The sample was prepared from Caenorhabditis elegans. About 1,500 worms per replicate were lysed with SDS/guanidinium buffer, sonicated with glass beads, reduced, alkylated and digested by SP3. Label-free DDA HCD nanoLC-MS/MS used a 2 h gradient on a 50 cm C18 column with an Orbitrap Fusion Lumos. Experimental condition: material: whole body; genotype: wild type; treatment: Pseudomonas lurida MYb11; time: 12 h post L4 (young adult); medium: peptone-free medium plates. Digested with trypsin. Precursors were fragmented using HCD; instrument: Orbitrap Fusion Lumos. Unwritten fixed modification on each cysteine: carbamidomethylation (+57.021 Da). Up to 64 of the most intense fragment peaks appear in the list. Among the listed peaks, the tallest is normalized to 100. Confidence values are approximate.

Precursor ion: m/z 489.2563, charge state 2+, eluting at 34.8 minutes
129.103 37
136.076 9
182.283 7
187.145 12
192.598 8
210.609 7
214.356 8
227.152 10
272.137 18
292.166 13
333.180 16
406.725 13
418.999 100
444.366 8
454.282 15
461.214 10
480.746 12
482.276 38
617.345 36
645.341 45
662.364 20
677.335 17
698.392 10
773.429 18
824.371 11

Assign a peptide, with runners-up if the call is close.
1) RDPIYKGE (99%)

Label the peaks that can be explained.
b5: 645.341
b4: 482.276
a5: 617.345
b2: 272.137
b6: 773.429
y3: 333.180
a4: 454.282
b7-18^2: 406.725
prec-17^2: 480.746
immonium Y: 136.076

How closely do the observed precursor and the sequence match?
Referenced to the computed m/z of 489.2562, the error is +0.3 ppm.

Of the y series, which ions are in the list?
y3.

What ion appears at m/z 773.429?
Peak at m/z 773.429, assigned b6: the first 6 residues (RDPIYK), charge 1+.